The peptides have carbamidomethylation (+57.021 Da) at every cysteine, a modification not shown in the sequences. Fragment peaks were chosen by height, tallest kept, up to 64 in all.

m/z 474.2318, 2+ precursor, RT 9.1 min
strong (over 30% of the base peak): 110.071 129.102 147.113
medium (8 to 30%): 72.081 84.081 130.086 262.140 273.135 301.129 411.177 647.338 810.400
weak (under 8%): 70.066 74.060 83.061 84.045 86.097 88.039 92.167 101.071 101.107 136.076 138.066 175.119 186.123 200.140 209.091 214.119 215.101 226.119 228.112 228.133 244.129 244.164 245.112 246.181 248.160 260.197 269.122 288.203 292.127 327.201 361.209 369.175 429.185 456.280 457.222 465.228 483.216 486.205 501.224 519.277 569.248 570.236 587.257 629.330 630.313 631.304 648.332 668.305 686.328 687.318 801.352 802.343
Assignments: imm H (110.071), y1+ (147.113), y1-H2O+ (129.102), b2+ (301.129), imm K-NH3 (84.081), a2+ (273.135), y2+ (262.140), y1-NH3+ (130.086), y7+ (810.400), imm V (72.081), y6+ (647.338), b3-H2O+ (411.177), y6-NH3+ (630.313), b7+ (801.352), b5-H2O+ (569.248), y5+ (519.277), b5+ (587.257), imm Y (136.076), y2-H2O+ (244.129), y3+ (361.209), b6+ (686.328), precursor-H2O++ (465.228), imm D (88.039), y6-H2O+ (629.330), imm Q (101.071), internal YQ (292.127), imm K (101.107), y2-NH3+ (245.112), imm T (74.060), b3+ (429.185), internal VD (215.101), b5-NH3+ (570.236), b4+ (486.205), imm Q-NH3 (84.045)
Likeliest peptide: HYQGTVDK
Confidence in the match: high, 99%
Modified residues: none | Elemental formula: C41H62N12O14 | Monoisotopic mass: 946.4508 Da | Cleavages seen: 7 of 7 | Taxon: Mus musculus | Measured neutral mass: 946.449 Da | Order not fixed by the main ion series: none

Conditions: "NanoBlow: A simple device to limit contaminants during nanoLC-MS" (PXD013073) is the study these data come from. Material from Mus musculus was analysed. Digestion: trypsin. Tandem mass spectra were obtained on Q Exactive by means of HCD fragmentation.